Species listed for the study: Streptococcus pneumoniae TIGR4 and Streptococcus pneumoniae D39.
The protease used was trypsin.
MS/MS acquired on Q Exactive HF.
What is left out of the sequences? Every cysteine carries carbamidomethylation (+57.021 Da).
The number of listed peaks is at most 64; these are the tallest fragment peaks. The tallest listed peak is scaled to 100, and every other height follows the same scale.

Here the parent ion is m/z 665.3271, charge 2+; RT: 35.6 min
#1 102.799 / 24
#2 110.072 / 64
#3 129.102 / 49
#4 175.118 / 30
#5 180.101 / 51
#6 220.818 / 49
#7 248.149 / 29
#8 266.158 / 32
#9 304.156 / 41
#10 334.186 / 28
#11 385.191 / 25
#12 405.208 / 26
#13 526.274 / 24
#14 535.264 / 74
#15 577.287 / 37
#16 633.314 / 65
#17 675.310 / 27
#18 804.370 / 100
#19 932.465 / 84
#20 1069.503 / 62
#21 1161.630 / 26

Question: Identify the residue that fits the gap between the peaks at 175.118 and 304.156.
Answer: The observed gap, 129.038, agrees with the residue mass of glutamate (E), 129.043.

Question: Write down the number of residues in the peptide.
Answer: Peptide length = 10 residues.

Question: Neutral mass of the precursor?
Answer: Evaluating 2 × (m/z − 1.00728) gives 1328.640 Da.

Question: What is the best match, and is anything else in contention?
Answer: IM(+15.99)HKEELEER (99%)

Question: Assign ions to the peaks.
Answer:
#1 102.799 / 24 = ?
#2 110.072 / 64 = immonium H
#3 129.102 / 49 = ?
#4 175.118 / 30 = y1
#5 180.101 / 51 = ?
#6 220.818 / 49 = ?
#7 248.149 / 29 = ?
#8 266.158 / 32 = int. HK
#9 304.156 / 41 = y2
#10 334.186 / 28 = b3-CH4SO
#11 385.191 / 25 = ?
#12 405.208 / 26 = ?
#13 526.274 / 24 = b4
#14 535.264 / 74 = y8 2+
#15 577.287 / 37 = ?
#16 633.314 / 65 = ?
#17 675.310 / 27 = ?
#18 804.370 / 100 = y6
#19 932.465 / 84 = y7
#20 1069.503 / 62 = ?
#21 1161.630 / 26 = ?